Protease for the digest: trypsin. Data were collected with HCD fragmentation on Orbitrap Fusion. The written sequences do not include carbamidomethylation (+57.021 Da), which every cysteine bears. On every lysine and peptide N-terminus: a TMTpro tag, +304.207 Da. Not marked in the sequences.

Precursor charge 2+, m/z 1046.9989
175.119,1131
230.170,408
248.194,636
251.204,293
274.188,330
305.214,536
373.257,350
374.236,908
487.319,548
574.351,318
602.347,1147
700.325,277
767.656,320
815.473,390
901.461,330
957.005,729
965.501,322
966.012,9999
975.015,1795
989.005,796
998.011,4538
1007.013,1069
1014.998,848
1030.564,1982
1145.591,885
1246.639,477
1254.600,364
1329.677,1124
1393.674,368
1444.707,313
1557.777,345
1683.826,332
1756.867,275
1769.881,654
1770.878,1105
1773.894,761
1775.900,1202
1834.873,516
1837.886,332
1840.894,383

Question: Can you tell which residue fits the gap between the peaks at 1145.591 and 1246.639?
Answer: That is a gap of 101.048, so it matches threonine (T) (residue mass 101.048).

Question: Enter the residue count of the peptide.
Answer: Residue count: 15.

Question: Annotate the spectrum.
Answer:
ion	m/z
y(1)	175.119
y(2)	274.188
whole tag	305.214
y(3)	373.257
b(2)-98	487.319
b(3)-98	602.347
b(3)	700.325
y(7)	815.473
parent-98^2	998.011
parent-64^2	1014.998
y(9)	1030.564
y(10)	1145.591
y(11)	1246.639
y(12)-64	1329.677
y(12)	1393.674
y(13)-64	1444.707

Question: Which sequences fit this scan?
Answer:
  S(+79.97)LDM(+15.99)TDNTNSQLVVR, probability 99%